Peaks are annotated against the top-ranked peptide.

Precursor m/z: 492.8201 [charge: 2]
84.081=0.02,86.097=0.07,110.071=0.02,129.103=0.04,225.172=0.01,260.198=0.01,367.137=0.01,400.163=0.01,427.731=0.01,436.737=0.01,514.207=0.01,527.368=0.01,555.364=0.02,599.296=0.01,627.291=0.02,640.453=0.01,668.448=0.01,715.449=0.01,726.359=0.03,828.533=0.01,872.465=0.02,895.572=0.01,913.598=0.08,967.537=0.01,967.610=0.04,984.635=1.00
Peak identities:
mz,ion
86.10,immonium L/I
527.37,a5
555.36,b5
640.45,a6
668.45,b6
715.45,y7
828.53,y8
984.64,precursor
Proposed sequence: RLTALLARA
Posterior probability: 90%
Mods: none
Molecular formula: C43H81N15O11
Precursor mass error: +1.7 ppm
Share of listed intensity explained: 74%
Backbone bonds with an ion: 4 of 8
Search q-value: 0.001
From protein: Uncharacterized aarF domain-containing protein kinase 5 (ADCK5, Q3MIX3)
Position in protein: 553-561
Taxon: Homo sapiens
Order not shown by the fragments: T3-L5, A7-A9

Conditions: The sample was sourced from Homo sapiens. Measurement was carried out with no protease digestion. Which instrument? Orbitrap Fusion.